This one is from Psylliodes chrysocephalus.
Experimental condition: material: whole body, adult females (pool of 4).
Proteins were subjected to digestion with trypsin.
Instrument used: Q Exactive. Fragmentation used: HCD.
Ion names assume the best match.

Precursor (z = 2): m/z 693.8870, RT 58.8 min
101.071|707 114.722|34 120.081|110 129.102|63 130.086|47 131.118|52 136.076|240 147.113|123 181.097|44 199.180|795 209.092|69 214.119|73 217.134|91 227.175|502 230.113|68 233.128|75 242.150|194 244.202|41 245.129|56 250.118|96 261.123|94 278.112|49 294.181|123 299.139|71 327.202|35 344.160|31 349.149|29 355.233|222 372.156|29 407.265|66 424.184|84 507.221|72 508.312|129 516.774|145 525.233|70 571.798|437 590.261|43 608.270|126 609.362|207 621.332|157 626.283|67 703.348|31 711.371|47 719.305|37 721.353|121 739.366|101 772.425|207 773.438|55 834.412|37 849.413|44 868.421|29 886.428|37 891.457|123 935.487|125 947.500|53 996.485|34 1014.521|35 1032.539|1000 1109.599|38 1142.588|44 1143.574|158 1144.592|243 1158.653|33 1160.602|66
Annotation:
y1 147.113
y2 294.181
y3 407.265
y4 508.312
y5 609.362
y6 772.425
y7 935.487
y8 1032.539
y8^2+ 516.774
y9 1160.602
b2 227.175
b3 355.233
y1-H2O 129.102
y1-NH3 130.086
y8-H2O 1014.521
y9-H2O 1142.588
y9-NH3 1143.574
y9-H2O^2+ 571.798
a2 199.180
internal PY-CO 233.128
internal LQ 242.150
internal PY 261.123
internal PYY 424.184
internal PYYT 525.233
internal PYYTT 626.283
internal PYYTTL 739.366
imm Q 101.071
imm F 120.081
imm Y 136.076
Sequence: ILQPYYTTLFK
Confidence: 99%
Chemical formula: C69H103N13O17
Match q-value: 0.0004
Precursor neutral mass: 1385.759 Da